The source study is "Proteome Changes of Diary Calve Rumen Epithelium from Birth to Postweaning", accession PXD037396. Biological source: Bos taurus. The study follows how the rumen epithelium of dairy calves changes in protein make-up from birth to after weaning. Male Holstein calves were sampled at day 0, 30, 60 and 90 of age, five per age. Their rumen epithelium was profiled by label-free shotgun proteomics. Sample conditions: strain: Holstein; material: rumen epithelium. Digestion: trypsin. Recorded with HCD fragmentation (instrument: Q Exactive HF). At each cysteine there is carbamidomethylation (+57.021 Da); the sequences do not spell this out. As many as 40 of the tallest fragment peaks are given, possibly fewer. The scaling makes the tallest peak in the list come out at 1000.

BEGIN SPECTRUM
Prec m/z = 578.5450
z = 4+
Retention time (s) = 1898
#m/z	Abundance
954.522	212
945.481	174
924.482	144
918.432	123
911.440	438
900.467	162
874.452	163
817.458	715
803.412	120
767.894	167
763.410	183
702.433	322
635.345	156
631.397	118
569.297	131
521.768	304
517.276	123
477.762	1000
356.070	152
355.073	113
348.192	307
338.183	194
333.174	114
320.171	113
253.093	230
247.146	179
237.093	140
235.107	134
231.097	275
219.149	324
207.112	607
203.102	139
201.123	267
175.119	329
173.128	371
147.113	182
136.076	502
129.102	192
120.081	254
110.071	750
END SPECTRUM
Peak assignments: H immonium (110.07), F immonium (120.08), Y immonium (136.08), y1 (175.12), a2 (207.11), b2 (235.11), y5 (635.35), y6 (763.41), y12 2+ (767.89), y13 2+ (803.41), y15 2+ (874.45), y7 (900.47)
Peptide call: AYTEVAAAHQQQLHQLEFAR, highly likely, 90%
Calculated mass: 2310.1505 Da
Precursor error: +0.2 ppm
Matched intensity: 33%
Bonds covered: 8 of 19
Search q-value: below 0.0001
Source protein: Envoplakin (EVPL, E1B9N6)
Location: 857-876
Observed mass: 2310.151 Da
Residues the ladder does not order: A1-Y2, T3-V5, H9-L13, L16-A19